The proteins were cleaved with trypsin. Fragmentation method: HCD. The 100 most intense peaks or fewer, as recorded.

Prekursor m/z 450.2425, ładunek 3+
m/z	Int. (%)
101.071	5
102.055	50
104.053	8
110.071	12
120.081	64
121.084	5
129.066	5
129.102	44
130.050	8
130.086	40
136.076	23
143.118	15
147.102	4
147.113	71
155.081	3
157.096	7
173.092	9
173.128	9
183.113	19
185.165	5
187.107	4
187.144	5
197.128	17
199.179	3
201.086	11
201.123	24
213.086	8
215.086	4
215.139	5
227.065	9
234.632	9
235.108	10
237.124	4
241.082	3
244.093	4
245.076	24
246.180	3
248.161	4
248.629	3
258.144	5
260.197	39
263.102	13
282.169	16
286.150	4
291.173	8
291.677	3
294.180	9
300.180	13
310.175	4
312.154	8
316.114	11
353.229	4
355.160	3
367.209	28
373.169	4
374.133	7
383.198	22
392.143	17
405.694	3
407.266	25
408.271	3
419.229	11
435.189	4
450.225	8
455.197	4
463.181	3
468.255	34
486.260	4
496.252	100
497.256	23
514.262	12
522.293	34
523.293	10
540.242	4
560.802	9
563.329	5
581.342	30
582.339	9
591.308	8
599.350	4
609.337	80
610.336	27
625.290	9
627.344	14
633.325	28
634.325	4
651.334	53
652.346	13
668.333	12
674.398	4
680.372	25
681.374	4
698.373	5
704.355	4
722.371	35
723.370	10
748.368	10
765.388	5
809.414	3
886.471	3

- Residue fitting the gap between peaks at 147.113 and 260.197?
  Taking the difference yields 113.084, in agreement with leucine or isoleucine (L/I), residue mass 113.084.

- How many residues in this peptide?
  The peptide is 11 residues long.

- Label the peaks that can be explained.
  147.113 y1
260.197 y2
407.266 y3
522.293 y4
651.334 y5
722.371 y6
560.802 y9(2+)
514.262 b4
627.344 b5
129.102 y1-H2O
130.086 y1-NH3
633.325 y5-H2O
704.355 y6-H2O
367.209 b3-H2O
496.252 b4-H2O
248.629 b4-H2O(2+)
609.337 b5-H2O
680.372 b6-H2O
809.414 b7-H2O
102.055 a1
201.123 a2
599.350 a5
173.092 internal-AE-CO
201.086 internal-AE
227.065 internal-ED-H2O
235.108 internal-DF-CO
245.076 internal-ED
263.102 internal-DF
286.150 internal-RQ(deam)
316.114 internal-AED
374.133 internal-EDF-H2O
392.143 internal-EDF
463.181 internal-AEDF
120.081 immonium F
121.084 immonium F 13C
408.271 y3 13C
497.256 b4-H2O 13C
523.293 y4 13C
610.336 b5-H2O 13C
634.325 y5-H2O 13C
681.374 b6-H2O 13C
723.370 y6 13C

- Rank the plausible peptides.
  - EVRQ(deam)LAEDFLK (0.99)

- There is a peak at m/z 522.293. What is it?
  You are looking at y4 at m/z 522.293, which corresponds to the last 4 residues (DFLK), charge 1+.

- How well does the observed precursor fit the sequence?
  The theoretical m/z is 450.2418, which gives an error of +1.7 ppm.

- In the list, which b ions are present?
  b4 and b5.

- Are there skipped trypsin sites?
  1 skipped, after R3.